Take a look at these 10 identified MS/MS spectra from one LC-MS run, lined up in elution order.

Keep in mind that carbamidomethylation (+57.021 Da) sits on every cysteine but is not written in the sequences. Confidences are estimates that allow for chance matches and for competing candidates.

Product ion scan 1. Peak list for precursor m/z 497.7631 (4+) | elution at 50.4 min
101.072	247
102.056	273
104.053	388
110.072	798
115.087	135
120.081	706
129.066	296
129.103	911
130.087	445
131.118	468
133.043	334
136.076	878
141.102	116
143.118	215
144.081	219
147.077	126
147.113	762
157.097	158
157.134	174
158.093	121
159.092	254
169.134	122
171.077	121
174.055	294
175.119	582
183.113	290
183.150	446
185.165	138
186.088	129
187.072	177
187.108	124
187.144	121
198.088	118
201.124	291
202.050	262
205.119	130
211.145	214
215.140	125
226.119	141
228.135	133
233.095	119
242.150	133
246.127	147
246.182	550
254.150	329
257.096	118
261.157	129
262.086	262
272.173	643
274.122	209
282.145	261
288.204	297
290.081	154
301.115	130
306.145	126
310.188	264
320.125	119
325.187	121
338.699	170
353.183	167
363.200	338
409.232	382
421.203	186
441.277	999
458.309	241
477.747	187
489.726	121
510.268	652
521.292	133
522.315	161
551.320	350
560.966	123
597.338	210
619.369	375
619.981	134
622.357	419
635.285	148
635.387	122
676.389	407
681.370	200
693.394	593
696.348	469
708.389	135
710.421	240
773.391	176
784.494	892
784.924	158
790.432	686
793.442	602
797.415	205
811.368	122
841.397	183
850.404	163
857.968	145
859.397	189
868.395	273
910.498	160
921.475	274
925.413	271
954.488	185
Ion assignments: y1 = 175.119; y2 = 272.173; y3 = 409.232; y3^2 = 205.119; y4 = 522.315; y5 = 619.369; y5^2 = 310.188; y6 = 676.389; y6^2 = 338.699; y7 = 790.432; y8 = 921.475; y12^2 = 708.389; y14^2 = 793.442; y15^2 = 857.968; b2 = 274.122; b8 = 954.488; b8^2 = 477.747; y1-NH3 = 158.093; y14-NH3^2 = 784.924; a2 = 246.127; Q immonium = 101.072; E immonium = 102.056; M immonium = 104.053; H immonium = 110.072; C(cam) immonium = 133.043
First choice: ICEGIRPQIMNGPLHPR (prob. 99%)
Species: Homo sapiens
Order not shown by the fragments: I1-C2, G4-I5, R6-Q8

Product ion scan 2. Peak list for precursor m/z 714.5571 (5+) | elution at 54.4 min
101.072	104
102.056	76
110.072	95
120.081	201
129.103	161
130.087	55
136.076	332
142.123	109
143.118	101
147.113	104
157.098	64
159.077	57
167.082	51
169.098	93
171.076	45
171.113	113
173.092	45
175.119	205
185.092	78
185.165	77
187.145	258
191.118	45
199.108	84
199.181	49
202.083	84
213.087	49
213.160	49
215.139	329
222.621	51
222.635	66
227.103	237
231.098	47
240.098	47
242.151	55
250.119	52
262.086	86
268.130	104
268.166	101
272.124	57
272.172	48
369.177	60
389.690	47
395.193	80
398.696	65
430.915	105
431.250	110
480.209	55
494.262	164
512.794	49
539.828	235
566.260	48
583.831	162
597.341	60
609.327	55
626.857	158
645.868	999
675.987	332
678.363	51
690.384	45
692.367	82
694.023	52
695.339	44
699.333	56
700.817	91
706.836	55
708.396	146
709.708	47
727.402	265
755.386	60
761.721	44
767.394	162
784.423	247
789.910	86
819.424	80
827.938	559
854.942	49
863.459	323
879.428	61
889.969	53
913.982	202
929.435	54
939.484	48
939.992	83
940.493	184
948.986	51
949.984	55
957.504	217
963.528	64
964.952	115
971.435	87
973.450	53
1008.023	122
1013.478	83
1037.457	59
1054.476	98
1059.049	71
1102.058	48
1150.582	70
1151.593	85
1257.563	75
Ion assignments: y1 = 175.119; y9^2 = 539.828; y10^2 = 597.341; y11^2 = 645.868; y11^3 = 430.915; y12^2 = 727.402; y13^2 = 784.423; y14^2 = 827.938; y15^2 = 863.459; y16^2 = 913.982; y17^2 = 957.504; y18^2 = 1008.023; y20^2 = 1102.058; y21^2 = 1150.582; y21^3 = 767.394; b2 = 215.139; b6 = 609.327; b7 = 708.396; y14-NH3^2 = 819.424; y15-NH3^2 = 854.942; y17-NH3^2 = 948.986; b7-H2O = 690.384; a2 = 187.145; internal AV-CO = 143.118; internal PS-CO = 157.098; internal AS = 159.077; internal PS-H2O = 167.082; internal PA = 169.098; internal AV = 171.113; internal TA = 173.092; internal PS = 185.092; internal VL-CO = 185.165; internal TP = 199.108; internal SN = 202.083; internal PD = 213.087; internal VL = 213.160; internal PE = 227.103; internal TE = 231.098; internal PAV = 268.166; internal PEPA = 395.193; internal PEPAV = 494.262; E immonium = 102.056; H immonium = 110.072; Y immonium = 136.076; y11^3 13C = 431.250
First choice: ITPEPAVSNTEEPSTTSTASNYPDVLTRPSLHR isolated at M+1 (prob. 85%)
Species: Homo sapiens
Order not shown by the fragments: I1-T2, P3-A6, S8-E12, S14-T15, V25-H32

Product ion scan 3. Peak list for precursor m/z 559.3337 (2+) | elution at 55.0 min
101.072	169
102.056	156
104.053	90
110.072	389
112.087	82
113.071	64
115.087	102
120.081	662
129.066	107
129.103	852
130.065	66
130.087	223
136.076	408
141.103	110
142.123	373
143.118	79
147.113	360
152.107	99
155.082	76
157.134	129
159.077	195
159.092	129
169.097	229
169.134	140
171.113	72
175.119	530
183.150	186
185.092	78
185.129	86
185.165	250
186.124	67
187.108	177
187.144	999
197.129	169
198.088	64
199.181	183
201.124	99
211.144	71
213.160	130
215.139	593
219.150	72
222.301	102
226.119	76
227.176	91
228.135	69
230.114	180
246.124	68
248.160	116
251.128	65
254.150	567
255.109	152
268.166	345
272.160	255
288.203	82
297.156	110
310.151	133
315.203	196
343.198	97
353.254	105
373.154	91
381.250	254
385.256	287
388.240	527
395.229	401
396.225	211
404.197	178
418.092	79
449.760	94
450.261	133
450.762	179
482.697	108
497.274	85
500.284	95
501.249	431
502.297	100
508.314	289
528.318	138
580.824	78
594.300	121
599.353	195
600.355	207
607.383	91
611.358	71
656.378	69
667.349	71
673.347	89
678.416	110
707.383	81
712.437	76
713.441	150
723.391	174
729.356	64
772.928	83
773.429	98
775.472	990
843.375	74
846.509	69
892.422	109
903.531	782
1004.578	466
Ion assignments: y1 = 147.113; y2 = 248.160; y3 = 395.229; y4 = 508.314; y5 = 607.383; y6 = 678.416; y7 = 775.472; y7^2 = 388.240; y8 = 846.509; y9 = 903.531; y10 = 1004.578; b2 = 215.139; b3 = 272.160; b4 = 343.198; y1-H2O = 129.103; y1-NH3 = 130.087; b2-H2O = 197.129; b3-H2O = 254.150; a2 = 187.144; a4 = 315.203; internal GAP = 226.119; internal TGA = 230.114; internal PAV = 268.166; internal GAPA = 297.156; internal PAVI = 381.250; internal PAVIF = 528.318; F immonium = 120.081
First choice: ITGAPAVIFTK (prob. 99%)
Species: Homo sapiens
Order not shown by the fragments: none

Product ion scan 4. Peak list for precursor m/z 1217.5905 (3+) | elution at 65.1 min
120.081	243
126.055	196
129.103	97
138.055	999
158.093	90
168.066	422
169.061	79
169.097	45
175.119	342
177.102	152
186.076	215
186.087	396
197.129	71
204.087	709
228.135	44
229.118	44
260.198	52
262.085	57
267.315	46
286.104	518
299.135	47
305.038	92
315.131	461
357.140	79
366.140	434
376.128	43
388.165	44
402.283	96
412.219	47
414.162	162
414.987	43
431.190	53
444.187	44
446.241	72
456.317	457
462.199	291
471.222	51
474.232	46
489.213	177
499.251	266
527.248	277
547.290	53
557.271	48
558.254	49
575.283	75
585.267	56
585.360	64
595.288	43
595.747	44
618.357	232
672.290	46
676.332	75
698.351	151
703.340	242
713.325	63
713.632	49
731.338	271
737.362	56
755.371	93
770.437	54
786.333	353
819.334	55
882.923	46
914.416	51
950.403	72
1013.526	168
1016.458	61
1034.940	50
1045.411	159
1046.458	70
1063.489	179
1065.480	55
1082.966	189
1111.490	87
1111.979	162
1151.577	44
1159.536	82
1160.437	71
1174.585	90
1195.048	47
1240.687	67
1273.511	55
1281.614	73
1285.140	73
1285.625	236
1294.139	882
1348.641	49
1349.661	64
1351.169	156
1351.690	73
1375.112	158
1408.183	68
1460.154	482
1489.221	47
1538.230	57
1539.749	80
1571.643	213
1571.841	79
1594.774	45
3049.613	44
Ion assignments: y2 = 260.198; y4 = 456.317; y5 = 585.360; y7 = 770.437; y9 = 1013.526; y11 = 1240.687; y14 = 1571.841; y21^2 = 1151.577; y24^2 = 1294.139; y28^2 = 1538.230; y29^2 = 1594.774; b2 = 186.087; b3 = 315.131; b4 = 462.199; b5 = 575.283; b6 = 676.332; b8 = 950.403; b9 = 1063.489; b12 = 1348.641; y1-H2O = 129.103; y24-H2O^2 = 1285.140; y24-NH3^2 = 1285.625; b2-NH3 = 169.061; b4-H2O = 444.187; b5-H2O = 557.271; b5-NH3 = 558.254; b7-NH3 = 819.334; b9-NH3 = 1046.458; b25-NH3^2 = 1375.112; b27-H2O^2 = 1460.154; a2 = 158.093; a5 = 547.290; internal TCN = 376.128; internal CNI = 388.165; internal PTSNA = 471.222; internal LTCN = 489.213; F immonium = 120.081
First choice: NAEFLTCNIPTSNASNNMVTTEKVENGQEPVIK isolated at M+1 (prob. 90%)
Species: Homo sapiens
Order not shown by the fragments: N1-A2, C7-N8, P10-S12, N13-V19, T20-E22, K23-V24, E25-N26, G27-Q28, P30-V31, I32-K33

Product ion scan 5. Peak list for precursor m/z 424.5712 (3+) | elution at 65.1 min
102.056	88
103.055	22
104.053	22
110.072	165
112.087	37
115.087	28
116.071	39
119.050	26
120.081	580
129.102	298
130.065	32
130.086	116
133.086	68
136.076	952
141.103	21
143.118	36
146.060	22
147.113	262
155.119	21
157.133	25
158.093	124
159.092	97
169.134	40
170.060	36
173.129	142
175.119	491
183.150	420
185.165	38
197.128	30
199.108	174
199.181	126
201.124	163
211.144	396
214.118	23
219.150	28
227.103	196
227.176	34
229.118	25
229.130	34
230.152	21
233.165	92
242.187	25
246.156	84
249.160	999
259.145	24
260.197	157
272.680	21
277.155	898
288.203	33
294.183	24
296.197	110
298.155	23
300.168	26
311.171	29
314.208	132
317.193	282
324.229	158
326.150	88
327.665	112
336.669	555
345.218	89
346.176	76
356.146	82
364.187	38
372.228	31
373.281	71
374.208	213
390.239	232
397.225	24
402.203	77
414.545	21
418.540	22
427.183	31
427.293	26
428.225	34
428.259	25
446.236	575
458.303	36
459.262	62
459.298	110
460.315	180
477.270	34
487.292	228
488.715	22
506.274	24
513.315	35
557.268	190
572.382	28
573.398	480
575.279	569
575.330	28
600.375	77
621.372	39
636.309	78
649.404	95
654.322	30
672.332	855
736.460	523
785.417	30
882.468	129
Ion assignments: y1 = 175.119; y2 = 246.156; y3 = 317.193; y4 = 446.236; y5 = 575.279; y6 = 672.332; y6^2 = 336.669; y7 = 785.417; y8 = 882.468; b2 = 277.155; b3 = 390.239; b4 = 487.292; b5 = 600.375; y1-NH3 = 158.093; y2-NH3 = 229.130; y3-NH3 = 300.168; y4-H2O = 428.225; y5-H2O = 557.268; y6-H2O = 654.322; y6-H2O^2 = 327.665; b2-H2O = 259.145; b3-H2O = 372.228; a2 = 249.160; a4 = 459.298; a5 = 572.382; internal IP-CO = 183.150; internal PE-CO = 199.108; internal IP = 211.144; internal PE = 227.103; internal IPL = 324.229; internal PEE = 356.146; internal YIP = 374.208; internal PEEA = 427.183; E immonium = 102.056; R-NH3 immonium = 112.087; Y immonium = 136.076
First choice: IYIPLPEEAAR (prob. 99%)
Species: Homo sapiens
Order not shown by the fragments: I1-Y2

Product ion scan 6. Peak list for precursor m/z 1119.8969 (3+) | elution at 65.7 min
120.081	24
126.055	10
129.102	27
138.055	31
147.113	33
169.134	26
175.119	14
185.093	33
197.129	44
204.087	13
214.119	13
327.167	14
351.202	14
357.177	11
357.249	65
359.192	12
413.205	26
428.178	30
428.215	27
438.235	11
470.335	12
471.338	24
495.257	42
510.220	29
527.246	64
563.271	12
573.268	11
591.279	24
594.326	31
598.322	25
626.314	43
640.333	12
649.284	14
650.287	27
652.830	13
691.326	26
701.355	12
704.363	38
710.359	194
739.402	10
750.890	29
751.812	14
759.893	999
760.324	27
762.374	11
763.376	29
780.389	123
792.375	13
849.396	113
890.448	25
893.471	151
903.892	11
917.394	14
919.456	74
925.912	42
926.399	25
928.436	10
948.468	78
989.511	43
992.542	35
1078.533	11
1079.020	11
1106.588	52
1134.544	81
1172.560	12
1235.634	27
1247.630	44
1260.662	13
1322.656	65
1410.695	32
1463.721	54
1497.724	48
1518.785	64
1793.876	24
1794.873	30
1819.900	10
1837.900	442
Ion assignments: y1 = 147.113; y3 = 351.202; y4 = 438.235; y5 = 495.257; y6 = 594.326; y8 = 780.389; y9 = 893.471; y10 = 992.542; y11 = 1106.588; y12 = 1235.634; y13 = 1322.656; y14^2 = 710.359; y15 = 1518.785; y15^2 = 759.893; b9 = 890.448; y1-H2O = 129.102; y8-H2O = 762.374; y13-H2O^2 = 652.830; y14-H2O^2 = 701.355; y15-H2O^2 = 750.890; b14-CH4SO = 1463.721; internal VP-CO = 169.134; internal PS = 185.093; internal VP = 197.129; internal NV = 214.119; internal VPSE = 413.205; internal PSEN = 428.178; internal PSENV = 527.246; internal PSENVL = 640.333; F immonium = 120.081
First choice: M(ox)GIKASNTAEVFFDGVRVPSENVLGEVGSGFK (prob. 90%)
Species: Homo sapiens
Order not shown by the fragments: M1-A9, E10-R17, G25-E26, G30-F31

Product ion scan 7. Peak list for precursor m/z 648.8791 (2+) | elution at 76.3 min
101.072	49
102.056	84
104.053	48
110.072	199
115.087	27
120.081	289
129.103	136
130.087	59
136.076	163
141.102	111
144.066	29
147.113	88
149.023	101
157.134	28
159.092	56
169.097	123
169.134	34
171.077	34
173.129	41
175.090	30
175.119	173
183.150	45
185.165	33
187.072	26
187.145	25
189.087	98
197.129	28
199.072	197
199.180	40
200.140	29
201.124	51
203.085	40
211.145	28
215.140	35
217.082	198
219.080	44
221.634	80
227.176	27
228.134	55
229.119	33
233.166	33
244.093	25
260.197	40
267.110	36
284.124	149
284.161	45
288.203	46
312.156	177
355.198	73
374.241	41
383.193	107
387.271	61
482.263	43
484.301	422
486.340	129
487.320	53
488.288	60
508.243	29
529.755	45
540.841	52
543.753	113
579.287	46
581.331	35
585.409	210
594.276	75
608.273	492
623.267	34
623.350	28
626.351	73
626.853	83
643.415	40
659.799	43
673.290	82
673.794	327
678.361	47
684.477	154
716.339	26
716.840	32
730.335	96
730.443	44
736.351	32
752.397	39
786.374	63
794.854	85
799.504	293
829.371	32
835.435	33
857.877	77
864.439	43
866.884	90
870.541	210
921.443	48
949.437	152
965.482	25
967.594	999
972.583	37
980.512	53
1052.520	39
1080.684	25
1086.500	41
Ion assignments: y1 = 175.119; y2 = 288.203; y3 = 387.271; y4 = 486.340; y5 = 585.409; y6 = 684.477; y7 = 799.504; y8 = 870.541; y9 = 967.594; y9^2 = 484.301; y10 = 1080.684; y10^2 = 540.841; b2 = 217.082; b2-H2O = 199.072; b3-H2O = 312.156; a2 = 189.087; internal PAD = 284.124; internal PADV = 383.193; internal PADVV = 482.263; internal PADVVV = 581.331
First choice: DTLPADVVVVLR (prob. 99%)
Species: Homo sapiens
Order not shown by the fragments: D1-T2

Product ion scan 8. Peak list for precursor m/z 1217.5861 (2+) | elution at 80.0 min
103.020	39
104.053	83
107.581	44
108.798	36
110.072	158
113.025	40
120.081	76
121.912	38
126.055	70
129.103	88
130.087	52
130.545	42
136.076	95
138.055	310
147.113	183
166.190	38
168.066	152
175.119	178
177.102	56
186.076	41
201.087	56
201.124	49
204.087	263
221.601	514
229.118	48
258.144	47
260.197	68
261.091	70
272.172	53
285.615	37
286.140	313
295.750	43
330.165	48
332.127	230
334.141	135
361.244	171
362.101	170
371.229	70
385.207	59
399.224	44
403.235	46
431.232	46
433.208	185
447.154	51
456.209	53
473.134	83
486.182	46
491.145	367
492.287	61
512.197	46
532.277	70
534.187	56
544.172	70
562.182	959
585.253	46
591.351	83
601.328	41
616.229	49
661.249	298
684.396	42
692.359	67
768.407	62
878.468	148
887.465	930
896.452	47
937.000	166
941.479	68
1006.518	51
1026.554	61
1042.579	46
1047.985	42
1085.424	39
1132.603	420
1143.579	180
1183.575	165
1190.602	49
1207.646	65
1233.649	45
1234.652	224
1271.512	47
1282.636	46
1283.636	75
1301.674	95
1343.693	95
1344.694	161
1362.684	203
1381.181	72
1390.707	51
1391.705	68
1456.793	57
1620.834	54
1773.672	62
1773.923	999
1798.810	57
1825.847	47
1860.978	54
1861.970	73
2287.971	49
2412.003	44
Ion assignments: y1 = 147.113; y2 = 260.197; y3 = 361.244; y4 = 492.287; y5 = 591.351; y8 = 878.468; y9 = 1006.518; y10 = 1143.579; y12 = 1343.693; y13 = 1456.793; y16 = 1773.923; y16^2 = 887.465; y17^2 = 937.000; b3 = 362.101; b4 = 491.145; b5 = 562.182; b6 = 661.249; y1-H2O = 129.103; y1-NH3 = 130.087; b4-H2O = 473.134; b5-H2O = 544.172; a5 = 534.187; internal EA = 201.087; internal LS = 201.124; internal ME = 261.091; internal ADV = 286.140; internal MEA = 332.127; internal PGYL = 431.232; internal DMEA = 447.154; M immonium = 104.053; H immonium = 110.072; Y immonium = 136.076
First choice: DDMEAVPGYLSLHQTADVMTLK (prob. 99%)
Species: Homo sapiens
Order not shown by the fragments: D1-M3, P7-Y9, S11-L12, T15-D17

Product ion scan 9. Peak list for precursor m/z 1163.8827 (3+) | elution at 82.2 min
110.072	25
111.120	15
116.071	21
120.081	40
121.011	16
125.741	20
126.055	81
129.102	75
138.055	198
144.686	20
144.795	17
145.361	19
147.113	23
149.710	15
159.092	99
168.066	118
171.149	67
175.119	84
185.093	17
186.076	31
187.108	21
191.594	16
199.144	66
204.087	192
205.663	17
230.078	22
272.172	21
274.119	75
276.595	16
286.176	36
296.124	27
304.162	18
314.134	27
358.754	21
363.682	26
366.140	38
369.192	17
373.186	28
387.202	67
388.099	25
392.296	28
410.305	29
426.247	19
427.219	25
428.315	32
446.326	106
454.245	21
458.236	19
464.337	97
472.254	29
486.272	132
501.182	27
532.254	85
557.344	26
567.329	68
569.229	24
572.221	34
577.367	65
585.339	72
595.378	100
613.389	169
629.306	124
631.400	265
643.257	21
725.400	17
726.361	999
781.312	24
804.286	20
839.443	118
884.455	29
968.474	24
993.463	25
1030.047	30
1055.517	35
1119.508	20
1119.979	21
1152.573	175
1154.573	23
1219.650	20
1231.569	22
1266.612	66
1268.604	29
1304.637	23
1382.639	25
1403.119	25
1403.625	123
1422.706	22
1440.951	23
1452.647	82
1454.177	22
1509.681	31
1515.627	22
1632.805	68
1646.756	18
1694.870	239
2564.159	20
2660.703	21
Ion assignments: y1 = 175.119; y2 = 304.162; y4 = 532.254; y5 = 629.306; y6 = 726.361; y6^2 = 363.682; y7 = 839.443; y9 = 1055.517; y10 = 1152.573; y11 = 1266.612; y26^2 = 1403.119; y27^2 = 1452.647; b2 = 199.144; b3 = 286.176; b4 = 472.254; b5 = 585.339; b16 = 1632.805; b4-H2O = 454.245; b5-H2O = 567.329; a2 = 171.149; a5 = 557.344; internal PS = 185.093; internal VS = 187.108; internal DN = 230.078; internal SW = 274.119; internal PSE-H2O = 296.124; internal PSE = 314.134; internal SWL-H2O = 369.192; internal VSW = 373.186; internal SWL = 387.202; internal PSEL = 427.219; internal VSWL = 486.272; H immonium = 110.072; F immonium = 120.081; W immonium = 159.092; y26^2 13C = 1403.625
First choice: VVSWLVSAEGSHPDPAPFCADNPSELPPPMER isolated at M+1 (prob. 90%)
Species: Homo sapiens
Order not shown by the fragments: S7-A16, P17-D21, S24-E25, P29-M30

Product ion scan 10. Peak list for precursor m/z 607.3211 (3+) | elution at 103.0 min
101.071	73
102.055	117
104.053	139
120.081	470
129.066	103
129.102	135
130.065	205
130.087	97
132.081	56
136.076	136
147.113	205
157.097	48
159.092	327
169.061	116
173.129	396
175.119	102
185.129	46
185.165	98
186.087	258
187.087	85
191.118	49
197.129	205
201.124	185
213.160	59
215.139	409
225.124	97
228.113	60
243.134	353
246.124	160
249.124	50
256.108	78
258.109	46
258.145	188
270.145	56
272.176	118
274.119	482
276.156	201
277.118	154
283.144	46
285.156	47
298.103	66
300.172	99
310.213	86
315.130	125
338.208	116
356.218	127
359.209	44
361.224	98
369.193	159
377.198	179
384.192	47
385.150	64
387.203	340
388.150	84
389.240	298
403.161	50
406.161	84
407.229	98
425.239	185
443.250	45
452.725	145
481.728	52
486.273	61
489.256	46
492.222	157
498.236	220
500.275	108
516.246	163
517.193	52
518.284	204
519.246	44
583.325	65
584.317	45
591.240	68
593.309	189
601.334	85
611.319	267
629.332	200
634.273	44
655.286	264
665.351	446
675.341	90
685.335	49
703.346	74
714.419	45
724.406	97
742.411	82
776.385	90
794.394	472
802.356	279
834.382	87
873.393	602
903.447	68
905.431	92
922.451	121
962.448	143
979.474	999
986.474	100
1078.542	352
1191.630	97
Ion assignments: y1 = 147.113; y2 = 276.156; y3 = 389.240; y4 = 518.284; y5 = 665.351; y6 = 794.394; y7 = 922.451; y8 = 979.474; y9 = 1078.542; y10 = 1191.630; b2 = 243.134; b3 = 356.218; b4 = 443.250; b5 = 629.332; b6 = 742.411; y1-H2O = 129.102; y1-NH3 = 130.087; y2-H2O = 258.145; y4-H2O = 500.275; y6-H2O = 776.385; y7-NH3 = 905.431; y7-H2O^2 = 452.725; y8-NH3 = 962.448; y8-NH3^2 = 481.728; b2-H2O = 225.124; b3-H2O = 338.208; b4-H2O = 425.239; b5-H2O = 611.319; b6-H2O = 724.406; a1 = 102.055; a2 = 215.139; a5 = 601.334; a6 = 714.419; internal VG = 157.097; internal IS-CO = 173.129; internal LV-CO = 185.165; internal GQ = 186.087; internal IS = 201.124; internal LV = 213.160; internal SW-CO = 246.124; internal EF-CO = 249.124; internal SW-H2O = 256.108; internal QE = 258.109; internal WL-CO = 272.176; internal SW = 274.119; internal EF = 277.118; internal VGQ = 285.156; internal WL = 300.172; internal GQE = 315.130; internal ISW-H2O = 369.193; internal ISW = 387.203; internal EFE-H2O = 388.150; internal EFE = 406.161; internal SWLV = 486.273; internal EFEL = 519.246; Q immonium = 101.071; F immonium = 120.081; W immonium = 159.092
First choice: ELISWLVGQEFELEK (prob. 99%)
Species: Homo sapiens
Order not shown by the fragments: E1-L2

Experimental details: The sample originates from Homo sapiens. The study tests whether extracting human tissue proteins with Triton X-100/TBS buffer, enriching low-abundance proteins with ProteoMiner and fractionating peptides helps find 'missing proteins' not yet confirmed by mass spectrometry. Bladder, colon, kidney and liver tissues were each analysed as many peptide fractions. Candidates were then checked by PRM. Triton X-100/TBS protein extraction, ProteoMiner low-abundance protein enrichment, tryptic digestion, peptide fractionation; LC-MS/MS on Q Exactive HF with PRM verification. Experimental condition: material: kidney tissue; method: LC-MS/MS, Q Exactive HF. The peptides result from digestion with trypsin. MS2 fragmentation method: HCD.